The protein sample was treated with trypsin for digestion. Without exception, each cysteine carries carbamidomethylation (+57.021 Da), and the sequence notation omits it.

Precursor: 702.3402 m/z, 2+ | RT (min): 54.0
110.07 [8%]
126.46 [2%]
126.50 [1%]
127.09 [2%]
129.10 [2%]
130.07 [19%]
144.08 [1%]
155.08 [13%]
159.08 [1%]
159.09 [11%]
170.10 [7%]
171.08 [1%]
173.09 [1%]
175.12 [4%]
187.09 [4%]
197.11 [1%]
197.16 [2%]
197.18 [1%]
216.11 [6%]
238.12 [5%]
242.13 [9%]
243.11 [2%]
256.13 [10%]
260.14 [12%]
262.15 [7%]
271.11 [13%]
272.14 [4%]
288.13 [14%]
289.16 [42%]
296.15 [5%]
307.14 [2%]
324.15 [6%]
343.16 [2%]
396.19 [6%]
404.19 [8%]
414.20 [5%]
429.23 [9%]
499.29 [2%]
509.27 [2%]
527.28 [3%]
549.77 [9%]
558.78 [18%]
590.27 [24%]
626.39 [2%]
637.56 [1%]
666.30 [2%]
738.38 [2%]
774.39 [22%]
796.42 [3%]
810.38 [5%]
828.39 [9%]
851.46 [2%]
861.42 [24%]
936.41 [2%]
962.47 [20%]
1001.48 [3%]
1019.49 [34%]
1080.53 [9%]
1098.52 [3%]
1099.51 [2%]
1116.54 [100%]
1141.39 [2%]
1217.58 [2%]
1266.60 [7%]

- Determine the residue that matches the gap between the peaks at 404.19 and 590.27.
  The gap is 186.08, which matches tryptophan (W), residue mass 186.08.

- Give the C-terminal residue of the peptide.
  The residue is arginine (R).

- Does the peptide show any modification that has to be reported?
  Nope.

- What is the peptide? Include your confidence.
  1. WTPGTSALWDNR (0.99)

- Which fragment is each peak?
  1116.54 is y10, 289.16 is y2, 1019.49 is y9, 861.42 is y7, 590.27 is y4, 774.39 is y6, 962.47 is y8, 558.78 is y10++, 288.13 is b2, 155.08 is internal PG, 260.14 is a2, 159.09 is imm W, 256.13 is internal TPG, 549.77 is y10-H2O++, 404.19 is y3, 414.20 is internal PGTSA, 238.12 is internal TPG-H2O, 272.14 is y2-NH3, 175.12 is y1, 527.28 is internal PGTSAL, 1098.52 is y10-H2O, 1001.48 is y9-H2O, 343.16 is internal PGTS, 1099.51 is y10-NH3, 127.09 is internal PG-CO, 159.08 is internal GT
Likely co-fragmented peptide: HWNDIITFDSR/2 at m/z 702.34, with 262.15 is y2, 324.15 is b2, 666.30 is b5, 738.38 is y6, 851.46 is y7, 1080.53 is y9